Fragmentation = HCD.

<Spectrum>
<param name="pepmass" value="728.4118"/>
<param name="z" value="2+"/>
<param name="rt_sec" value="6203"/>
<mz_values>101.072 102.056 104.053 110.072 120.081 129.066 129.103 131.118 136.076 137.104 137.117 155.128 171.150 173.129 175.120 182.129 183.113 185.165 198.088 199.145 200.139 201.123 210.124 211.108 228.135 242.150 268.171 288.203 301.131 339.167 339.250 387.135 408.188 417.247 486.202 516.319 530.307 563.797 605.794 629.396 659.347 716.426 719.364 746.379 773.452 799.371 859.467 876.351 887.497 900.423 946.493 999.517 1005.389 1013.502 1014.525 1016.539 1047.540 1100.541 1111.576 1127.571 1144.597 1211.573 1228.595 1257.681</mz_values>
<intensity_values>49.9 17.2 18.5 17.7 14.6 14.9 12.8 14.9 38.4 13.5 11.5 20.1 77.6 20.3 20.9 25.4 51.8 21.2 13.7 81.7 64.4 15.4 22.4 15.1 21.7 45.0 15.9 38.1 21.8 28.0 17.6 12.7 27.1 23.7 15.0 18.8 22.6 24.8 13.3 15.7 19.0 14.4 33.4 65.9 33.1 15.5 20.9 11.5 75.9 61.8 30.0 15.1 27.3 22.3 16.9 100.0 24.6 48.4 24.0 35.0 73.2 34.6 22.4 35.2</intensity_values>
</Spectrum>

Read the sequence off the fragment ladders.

A neutral mass of 1454.809 Da follows from the precursor at m/z 728.4118 with charge 2+.

y series | from C-terminus | start H2O + H+ (19.018):
y1 175.120: +156.102 = R
y2 288.203: +113.083 = L/I
y3 417.247: +129.044 = E
y4 516.319: +99.072 = V
y5 629.396: +113.077 = L/I
y6 716.426: +87.030 = S
y7 773.452: +57.026 = G
y8 887.497: +114.045 = N
y9 1016.539: +129.042 = E
y10 1144.597: +128.058 = Q
y11 1257.681: +113.084 = L/I
Subtracting the last y ion from MH+: 198.14 = a mass that would fit V + V

Sequence with mass gaps: [198.14]LQENGSLVELR. Read L as L or I.

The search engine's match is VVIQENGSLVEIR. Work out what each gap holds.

VV accounts for the 198.14 gap (calc. 198.137).
The peptide's calculated mass is 1454.809 Da.

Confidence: very high
Peak assignments: Q immonium 101.072; E immonium 102.056; a2 171.150; y1 175.120; b2 199.145; y2 288.203; y3 417.247; y4 516.319; y10-18^2 563.797; y5 629.396; y6 716.426; y7 773.452; y8 887.497; y9-17 999.517; y9 1016.539; y10-17 1127.571; y10 1144.597; y11 1257.681